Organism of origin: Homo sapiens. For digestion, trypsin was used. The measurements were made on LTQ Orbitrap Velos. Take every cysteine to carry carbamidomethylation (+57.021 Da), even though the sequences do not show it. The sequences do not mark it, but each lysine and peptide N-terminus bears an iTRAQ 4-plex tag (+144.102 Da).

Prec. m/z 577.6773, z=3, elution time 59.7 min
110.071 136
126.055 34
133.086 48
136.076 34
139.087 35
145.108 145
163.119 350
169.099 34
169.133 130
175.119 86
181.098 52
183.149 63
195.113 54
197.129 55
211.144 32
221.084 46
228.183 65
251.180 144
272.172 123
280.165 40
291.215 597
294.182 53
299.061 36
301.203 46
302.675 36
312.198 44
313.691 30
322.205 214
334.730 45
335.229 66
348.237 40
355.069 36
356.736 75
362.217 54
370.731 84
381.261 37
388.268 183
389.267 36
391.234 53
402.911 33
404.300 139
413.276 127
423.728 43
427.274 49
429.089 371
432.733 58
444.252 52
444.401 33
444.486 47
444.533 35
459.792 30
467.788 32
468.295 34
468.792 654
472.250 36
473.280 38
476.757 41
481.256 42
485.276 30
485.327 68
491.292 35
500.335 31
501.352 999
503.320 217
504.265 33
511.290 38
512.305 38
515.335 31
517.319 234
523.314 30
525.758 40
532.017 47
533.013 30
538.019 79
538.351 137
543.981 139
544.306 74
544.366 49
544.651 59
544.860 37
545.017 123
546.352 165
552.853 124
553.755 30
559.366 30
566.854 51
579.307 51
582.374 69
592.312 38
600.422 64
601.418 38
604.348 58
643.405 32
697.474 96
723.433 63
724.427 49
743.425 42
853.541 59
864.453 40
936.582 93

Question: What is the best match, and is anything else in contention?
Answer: KEPPLT[+79.9663]PVPLK
P(correct): 0.99

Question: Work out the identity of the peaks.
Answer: {"y1": 291.215, "y2": 404.300, "y3": 501.352, "y3^2": 251.180, "y4": 600.422, "y5": 697.474, "b2": 546.352, "b3": 643.405, "b3^2": 322.205, "b4^2": 370.731, "b5": 853.541, "b5^2": 427.274, "b3-NH3^2": 313.691, "b4-NH3": 723.433, "b4-NH3^2": 362.217, "b6-H3PO4": 936.582, "b6-H3PO4^2": 468.792, "b7-H3PO4^2": 517.319, "b8-H3PO4^2": 566.854, "prec-H3PO4^3": 545.017, "internal PV-CO": 169.133, "internal PL-CO": 183.149, "internal PP": 195.113, "internal PV": 197.129, "internal PL": 211.144, "internal PVP": 294.182, "tag ion": 145.108, "y4 iso1": 601.418, "b4-NH3 iso1": 724.427}

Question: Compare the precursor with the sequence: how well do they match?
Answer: The calculated m/z is 577.6776, so the error is -0.5 ppm.